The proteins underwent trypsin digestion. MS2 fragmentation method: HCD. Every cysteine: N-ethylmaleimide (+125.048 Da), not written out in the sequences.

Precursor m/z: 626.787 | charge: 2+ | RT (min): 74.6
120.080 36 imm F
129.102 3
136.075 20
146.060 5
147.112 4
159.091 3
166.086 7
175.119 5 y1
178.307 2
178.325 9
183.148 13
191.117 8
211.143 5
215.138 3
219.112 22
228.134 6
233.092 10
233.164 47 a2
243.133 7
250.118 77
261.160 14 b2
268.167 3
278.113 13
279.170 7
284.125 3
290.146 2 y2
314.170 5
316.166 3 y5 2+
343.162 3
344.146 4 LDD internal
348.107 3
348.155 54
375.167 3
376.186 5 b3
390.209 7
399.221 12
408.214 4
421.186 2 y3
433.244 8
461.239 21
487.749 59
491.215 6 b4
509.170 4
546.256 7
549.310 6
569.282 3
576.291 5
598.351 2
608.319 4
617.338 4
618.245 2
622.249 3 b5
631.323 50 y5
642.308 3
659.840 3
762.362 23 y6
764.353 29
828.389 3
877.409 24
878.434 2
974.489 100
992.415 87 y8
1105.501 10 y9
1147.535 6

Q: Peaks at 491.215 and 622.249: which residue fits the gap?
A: Gap: 131.034 | Match: methionine (M) | Residue mass: 131.040

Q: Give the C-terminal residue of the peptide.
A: Arginine (R)

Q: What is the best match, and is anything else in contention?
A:
1. FLDDMPLMDR, very high

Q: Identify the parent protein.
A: Eukaryotic peptide chain release factor GTP-binding subunit (AAT19DRAFT_9598, A0A2T0A2M1, Rhodotorula toruloides), residues 497 to 506 (not unique: other genes encoding it, 1).

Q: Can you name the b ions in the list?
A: b2, b3, b4 and b5.

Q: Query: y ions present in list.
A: y1, y2, y3, y5, y6, y8 and y9.

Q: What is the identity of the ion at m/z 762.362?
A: m/z 762.362 = y6; the last 6 residues (MPLMDR), charge 1+.